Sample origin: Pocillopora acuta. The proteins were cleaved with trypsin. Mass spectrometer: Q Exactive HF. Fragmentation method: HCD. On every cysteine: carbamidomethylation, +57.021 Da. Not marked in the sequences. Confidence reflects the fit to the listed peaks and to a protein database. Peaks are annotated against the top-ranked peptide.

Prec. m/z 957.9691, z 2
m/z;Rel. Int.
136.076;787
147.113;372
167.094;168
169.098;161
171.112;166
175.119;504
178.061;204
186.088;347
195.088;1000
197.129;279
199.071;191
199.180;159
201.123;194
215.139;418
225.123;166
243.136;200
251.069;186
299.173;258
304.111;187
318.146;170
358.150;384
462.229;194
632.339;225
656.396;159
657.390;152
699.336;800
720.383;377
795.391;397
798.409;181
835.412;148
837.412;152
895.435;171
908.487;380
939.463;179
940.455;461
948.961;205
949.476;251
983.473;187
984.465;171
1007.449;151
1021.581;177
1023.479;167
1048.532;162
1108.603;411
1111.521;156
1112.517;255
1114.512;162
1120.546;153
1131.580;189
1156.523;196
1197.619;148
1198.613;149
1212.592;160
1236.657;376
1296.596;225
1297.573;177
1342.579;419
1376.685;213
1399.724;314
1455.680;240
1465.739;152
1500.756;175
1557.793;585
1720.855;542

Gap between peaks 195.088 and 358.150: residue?
Delta = 163.062; match: tyrosine (Y) (residue mass 163.063).

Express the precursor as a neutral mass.
1913.924 Da, obtained as 2 × (m/z − 1.00728).

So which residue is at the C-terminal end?
R = arginine.

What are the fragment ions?
195.09: b2+
136.08: immonium Y
1557.79: y14+
1720.86: y15+
175.12: y1+
1108.60: y10+
795.39: y7+
358.15: b3+
908.49: y8+
1236.66: y11+
1399.72: y12+
632.34: y6+
948.96: precursor-H2O++
462.23: y4+
201.12: int SI
1021.58: y9+
1500.76: y13+
167.09: a2+
171.11: int GI
1120.55: b10+
1007.45: b9+

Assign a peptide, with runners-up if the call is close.
1. GHYGTYQSIIYGIASER | 99%

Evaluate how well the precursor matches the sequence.
The theoretical m/z is 957.9709, which gives an error of -1.8 ppm.

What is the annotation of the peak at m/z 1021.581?
m/z 1021.581 = y9+; the last 9 residues (IIYGIASER), charge 1+.